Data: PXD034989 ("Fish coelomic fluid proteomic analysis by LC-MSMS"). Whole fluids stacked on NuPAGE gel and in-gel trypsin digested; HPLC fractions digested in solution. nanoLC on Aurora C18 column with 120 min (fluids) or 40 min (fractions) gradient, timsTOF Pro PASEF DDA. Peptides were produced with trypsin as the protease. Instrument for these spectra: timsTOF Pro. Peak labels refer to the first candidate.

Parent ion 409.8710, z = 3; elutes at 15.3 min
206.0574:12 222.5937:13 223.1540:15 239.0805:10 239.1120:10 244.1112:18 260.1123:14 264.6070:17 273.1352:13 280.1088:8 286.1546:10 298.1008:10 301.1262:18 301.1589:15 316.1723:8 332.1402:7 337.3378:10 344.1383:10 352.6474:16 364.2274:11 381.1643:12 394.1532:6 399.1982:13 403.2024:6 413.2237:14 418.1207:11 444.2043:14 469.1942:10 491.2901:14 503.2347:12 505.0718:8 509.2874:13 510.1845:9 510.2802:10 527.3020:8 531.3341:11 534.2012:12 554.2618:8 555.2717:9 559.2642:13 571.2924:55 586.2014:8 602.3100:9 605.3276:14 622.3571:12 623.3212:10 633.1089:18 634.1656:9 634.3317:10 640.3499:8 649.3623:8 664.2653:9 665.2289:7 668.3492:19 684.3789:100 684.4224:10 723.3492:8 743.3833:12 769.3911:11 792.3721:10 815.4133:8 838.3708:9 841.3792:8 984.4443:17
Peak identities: y3 = 413.22 | y5 = 571.29 | y5++ = 286.15 | y6 = 684.38 | b2 = 244.11 | y5-NH3 = 554.26
Match: GWYHLGTHTR - strong
Mods: none | Precursor error: -2.7 ppm | Matched intensity: 24% | Bond coverage: 4 of 9 | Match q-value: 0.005 | Observed mass: 1226.591 Da | Order taken from the database: G1-W2, Y3-H4, G6-T7, H8-R10